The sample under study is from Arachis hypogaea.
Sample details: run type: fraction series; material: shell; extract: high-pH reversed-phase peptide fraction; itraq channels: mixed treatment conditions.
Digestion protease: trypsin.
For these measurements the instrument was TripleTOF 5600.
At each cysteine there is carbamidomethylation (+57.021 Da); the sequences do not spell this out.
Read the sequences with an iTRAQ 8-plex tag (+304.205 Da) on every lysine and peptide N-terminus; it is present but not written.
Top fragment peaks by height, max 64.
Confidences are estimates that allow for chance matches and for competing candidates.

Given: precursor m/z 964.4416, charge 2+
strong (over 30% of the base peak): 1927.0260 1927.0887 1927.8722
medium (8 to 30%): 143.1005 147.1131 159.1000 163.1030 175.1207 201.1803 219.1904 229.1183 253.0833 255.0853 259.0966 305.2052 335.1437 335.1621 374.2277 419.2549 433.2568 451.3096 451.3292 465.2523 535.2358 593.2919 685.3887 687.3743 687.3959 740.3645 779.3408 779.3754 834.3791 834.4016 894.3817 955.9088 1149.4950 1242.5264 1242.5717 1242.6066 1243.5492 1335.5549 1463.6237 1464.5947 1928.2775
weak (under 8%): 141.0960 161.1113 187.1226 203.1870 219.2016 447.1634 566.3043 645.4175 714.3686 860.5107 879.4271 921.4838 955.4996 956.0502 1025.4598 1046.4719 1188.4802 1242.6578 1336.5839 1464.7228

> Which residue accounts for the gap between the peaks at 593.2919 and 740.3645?
The step is 147.0726; phenylalanine (F) has residue mass 147.0684 and matches it.

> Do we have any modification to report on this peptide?
No, none.

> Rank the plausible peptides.
CQFYMDMLAECR (confidence 99%)

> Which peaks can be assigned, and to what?
175.12,y1
335.14,y2
535.24,y4
779.34,y6
894.38,y7
1188.48,y9
1335.55,y10
1463.62,y11
465.25,b1
593.29,b2
740.36,b3
1149.50,b6
447.16,y3-17
955.91,precursor-17^2